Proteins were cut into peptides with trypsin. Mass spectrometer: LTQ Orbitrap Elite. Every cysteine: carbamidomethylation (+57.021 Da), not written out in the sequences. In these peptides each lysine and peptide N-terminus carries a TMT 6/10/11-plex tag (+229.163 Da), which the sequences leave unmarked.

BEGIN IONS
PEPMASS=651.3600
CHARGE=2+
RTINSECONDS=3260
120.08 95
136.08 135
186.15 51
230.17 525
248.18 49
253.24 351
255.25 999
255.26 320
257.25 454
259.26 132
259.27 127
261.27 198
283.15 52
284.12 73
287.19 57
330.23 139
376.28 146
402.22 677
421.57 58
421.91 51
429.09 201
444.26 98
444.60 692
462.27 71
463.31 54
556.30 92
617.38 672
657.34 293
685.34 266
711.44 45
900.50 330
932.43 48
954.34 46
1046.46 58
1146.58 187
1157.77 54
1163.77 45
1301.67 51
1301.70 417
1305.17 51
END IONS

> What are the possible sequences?
GDPGEPGSK (firm)

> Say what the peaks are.
y(1): 376.28
y(2): 463.31
y(4): 617.38
y(7): 900.50
b(1): 287.19
b(2): 402.22
b(4): 556.30
b(5): 685.34
a(5): 657.34
precursor: 1301.70
internal-PGE: 284.12
tag ion: 230.17

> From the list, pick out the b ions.
b1, b2, b4 and b5.

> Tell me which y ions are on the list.
y1, y2, y4 and y7.